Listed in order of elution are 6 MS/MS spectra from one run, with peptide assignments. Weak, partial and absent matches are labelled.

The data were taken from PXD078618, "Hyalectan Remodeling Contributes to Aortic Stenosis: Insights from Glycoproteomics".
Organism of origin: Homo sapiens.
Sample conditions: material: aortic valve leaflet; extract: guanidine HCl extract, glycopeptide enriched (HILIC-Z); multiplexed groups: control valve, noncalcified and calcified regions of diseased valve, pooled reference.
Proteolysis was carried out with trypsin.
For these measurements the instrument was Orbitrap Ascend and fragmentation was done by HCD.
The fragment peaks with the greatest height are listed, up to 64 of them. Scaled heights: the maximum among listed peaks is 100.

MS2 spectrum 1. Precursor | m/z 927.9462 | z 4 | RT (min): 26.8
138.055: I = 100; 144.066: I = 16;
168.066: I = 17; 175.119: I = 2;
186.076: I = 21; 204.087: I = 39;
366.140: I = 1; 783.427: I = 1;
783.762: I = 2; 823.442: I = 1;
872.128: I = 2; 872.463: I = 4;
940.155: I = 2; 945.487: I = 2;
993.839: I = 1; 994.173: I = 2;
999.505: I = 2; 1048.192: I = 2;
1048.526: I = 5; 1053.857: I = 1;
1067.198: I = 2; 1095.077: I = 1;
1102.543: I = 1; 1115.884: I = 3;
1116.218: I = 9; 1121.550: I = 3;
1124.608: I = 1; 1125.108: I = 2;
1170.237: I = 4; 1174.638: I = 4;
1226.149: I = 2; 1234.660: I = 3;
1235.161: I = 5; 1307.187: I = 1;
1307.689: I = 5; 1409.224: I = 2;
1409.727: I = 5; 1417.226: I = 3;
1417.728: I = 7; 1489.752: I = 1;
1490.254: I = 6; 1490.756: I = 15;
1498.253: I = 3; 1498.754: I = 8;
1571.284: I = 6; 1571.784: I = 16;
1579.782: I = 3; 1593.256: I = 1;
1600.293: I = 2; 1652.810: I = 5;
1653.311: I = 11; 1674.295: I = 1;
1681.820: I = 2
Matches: not identified

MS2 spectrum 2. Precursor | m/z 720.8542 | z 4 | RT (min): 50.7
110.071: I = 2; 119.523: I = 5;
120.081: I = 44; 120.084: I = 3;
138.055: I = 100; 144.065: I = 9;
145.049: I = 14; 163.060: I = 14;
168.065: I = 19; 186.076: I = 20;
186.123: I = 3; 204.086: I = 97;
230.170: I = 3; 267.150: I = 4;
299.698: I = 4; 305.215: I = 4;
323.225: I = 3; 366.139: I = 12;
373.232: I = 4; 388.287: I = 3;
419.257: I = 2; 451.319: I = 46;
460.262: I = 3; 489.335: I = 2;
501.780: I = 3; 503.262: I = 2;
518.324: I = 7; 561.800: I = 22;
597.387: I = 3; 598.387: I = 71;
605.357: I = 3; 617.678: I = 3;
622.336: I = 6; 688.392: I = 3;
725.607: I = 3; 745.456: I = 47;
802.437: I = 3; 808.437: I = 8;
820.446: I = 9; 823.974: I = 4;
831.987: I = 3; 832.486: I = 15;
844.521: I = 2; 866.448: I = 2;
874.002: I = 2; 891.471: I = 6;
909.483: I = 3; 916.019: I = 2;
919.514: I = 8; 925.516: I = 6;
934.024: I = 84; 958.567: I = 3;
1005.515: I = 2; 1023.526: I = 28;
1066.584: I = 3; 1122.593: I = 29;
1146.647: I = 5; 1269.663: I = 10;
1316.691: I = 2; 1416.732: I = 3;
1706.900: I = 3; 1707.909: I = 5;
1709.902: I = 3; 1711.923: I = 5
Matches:
* (tmtpro)-N(HexNAc2Hex5)VSTNVFFK(tmtpro) [90%]
Annotation: imm F = 120.081 | HexNAc fragment = 138.055 | HexNAc fragment = 144.065 | HexNAc-2H2O = 168.065 | HexNAc-H2O = 186.076 | HexNAc = 204.086 | y2++ = 299.698 | cleaved tag = 305.215 | HexHexNAc = 366.139 | y3++ = 373.232 | b1+ = 419.257 | y1+ = 451.319 | b2+ = 518.324 | y2+ = 598.387 | b3+ = 605.357 | b4-H2O+ = 688.392 | y3+ = 745.456 | b5-H2O+ = 802.437 | b5+ = 820.446 | Y0++ = 832.486 | y4+ = 844.521 | b6+ = 919.514 | Y1++ = 934.024 | y5+ = 958.567 | b7+ = 1066.584 | y7+ = 1146.647

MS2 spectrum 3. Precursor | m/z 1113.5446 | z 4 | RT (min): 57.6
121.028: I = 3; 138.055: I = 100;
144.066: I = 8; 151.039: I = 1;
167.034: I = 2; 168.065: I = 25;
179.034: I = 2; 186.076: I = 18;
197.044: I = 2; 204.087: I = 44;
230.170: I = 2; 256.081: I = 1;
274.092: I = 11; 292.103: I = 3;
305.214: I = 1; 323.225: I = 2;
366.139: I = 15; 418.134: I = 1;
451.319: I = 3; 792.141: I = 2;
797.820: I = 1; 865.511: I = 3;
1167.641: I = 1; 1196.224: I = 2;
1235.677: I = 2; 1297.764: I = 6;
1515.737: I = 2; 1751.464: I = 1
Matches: no reliable match

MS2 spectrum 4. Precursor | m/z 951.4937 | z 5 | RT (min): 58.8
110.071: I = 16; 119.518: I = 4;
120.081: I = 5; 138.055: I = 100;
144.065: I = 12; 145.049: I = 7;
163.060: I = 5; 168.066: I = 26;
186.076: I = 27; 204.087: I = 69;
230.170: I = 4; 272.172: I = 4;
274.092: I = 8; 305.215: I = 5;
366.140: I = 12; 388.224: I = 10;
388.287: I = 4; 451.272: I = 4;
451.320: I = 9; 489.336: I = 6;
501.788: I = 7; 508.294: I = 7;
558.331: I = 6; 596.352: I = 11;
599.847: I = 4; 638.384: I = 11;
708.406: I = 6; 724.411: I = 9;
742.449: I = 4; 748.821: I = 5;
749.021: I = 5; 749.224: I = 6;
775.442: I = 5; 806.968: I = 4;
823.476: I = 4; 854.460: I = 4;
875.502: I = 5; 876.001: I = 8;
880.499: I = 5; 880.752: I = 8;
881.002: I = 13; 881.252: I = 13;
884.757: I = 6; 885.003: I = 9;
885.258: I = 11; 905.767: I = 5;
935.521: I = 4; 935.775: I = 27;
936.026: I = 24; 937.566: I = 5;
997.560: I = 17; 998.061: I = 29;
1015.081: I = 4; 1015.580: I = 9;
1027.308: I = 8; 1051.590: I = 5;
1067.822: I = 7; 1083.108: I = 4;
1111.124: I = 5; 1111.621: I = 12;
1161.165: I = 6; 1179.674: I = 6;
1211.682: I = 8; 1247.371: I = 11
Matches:
* (tmtpro)-GLYHLN(HexNAc2Hex5)LTVGGIPFHEK(tmtpro)DLVQPINPR picked at isotope +1 [90%]
Annotation: imm H = 110.071 | imm F = 120.081 | HexNAc fragment = 138.055 | HexNAc fragment = 144.065 | HexNAc-2H2O = 168.066 | HexNAc-H2O = 186.076 | HexNAc = 204.087 | y2+ = 272.172 | cleaved tag = 305.215 | HexHexNAc = 366.140 | b4++ = 388.224 | b6++ = 501.788 | b7++ = 558.331 | y5+ = 596.352 | b8-H2O++ = 599.847 | b3+ = 638.384 | y6+ = 724.411 | y10++ = 742.449 | b4+ = 775.442 | y11++ = 806.968 | y7+ = 823.476 | y12++ = 875.502 | y12++ isotope = 876.001 | Y0++++ = 884.757 | b14-H2O++ = 885.003 | Y1++++ = 935.521 | Y1++++ isotope = 935.775 | Y1++++ 2nd isotope = 936.026 | y14++ = 997.560 | y14++ isotope = 998.061 | y9+ = 1051.590 | y17++ = 1111.124 | y17++ isotope = 1111.621

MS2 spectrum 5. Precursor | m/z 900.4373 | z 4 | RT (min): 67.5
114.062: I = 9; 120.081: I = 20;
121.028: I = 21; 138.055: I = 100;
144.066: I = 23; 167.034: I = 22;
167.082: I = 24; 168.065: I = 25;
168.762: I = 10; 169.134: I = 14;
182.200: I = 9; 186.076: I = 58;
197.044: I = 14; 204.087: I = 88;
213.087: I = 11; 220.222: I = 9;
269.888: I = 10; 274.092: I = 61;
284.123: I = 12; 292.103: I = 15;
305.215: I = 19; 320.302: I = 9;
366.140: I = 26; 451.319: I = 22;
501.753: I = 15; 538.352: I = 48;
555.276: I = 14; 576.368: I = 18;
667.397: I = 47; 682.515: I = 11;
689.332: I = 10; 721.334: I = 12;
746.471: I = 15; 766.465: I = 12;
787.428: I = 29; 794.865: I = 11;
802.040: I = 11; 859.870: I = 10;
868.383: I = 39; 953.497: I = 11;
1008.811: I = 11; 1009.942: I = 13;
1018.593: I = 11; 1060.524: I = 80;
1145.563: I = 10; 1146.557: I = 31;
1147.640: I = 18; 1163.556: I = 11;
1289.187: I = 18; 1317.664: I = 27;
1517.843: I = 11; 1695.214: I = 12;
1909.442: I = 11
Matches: unassigned

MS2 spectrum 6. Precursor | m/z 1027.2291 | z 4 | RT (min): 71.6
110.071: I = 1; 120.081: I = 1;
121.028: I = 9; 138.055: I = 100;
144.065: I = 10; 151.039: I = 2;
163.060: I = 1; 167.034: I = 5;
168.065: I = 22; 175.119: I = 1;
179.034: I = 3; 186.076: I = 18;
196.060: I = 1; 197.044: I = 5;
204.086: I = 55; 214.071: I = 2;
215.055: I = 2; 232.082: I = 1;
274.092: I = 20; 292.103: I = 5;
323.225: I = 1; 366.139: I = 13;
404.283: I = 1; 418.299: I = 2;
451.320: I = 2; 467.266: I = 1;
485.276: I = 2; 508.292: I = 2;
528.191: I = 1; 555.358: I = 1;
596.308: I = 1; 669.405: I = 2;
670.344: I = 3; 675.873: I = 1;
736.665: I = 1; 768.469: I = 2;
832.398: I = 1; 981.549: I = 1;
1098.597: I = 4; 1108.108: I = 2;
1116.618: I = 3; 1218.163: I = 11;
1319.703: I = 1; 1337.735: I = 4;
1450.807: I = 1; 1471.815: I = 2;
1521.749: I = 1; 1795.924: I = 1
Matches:
* (tmtpro)-LN(HexNAc3Hex6NeuAc1)YSLPTGQWVGVQLPR picked at isotope +1 [90%]
Annotation: HexNAc fragment = 138.055 | HexNAc fragment = 144.065 | HexNAc-2H2O = 168.065 | y1+ = 175.119 | HexNAc-H2O = 186.076 | HexNAc = 204.086 | NeuAc-H2O = 274.092 | NeuAc = 292.103 | HexHexNAc = 366.139 | b1+ = 418.299 | Hex2HexNAc = 528.191 | y6+ = 669.405 | y7+ = 768.469 | Y0++ = 1116.618 | Y1++ = 1218.163 | y12-H2O+ = 1319.703 | y12+ = 1337.735 | y13+ = 1450.807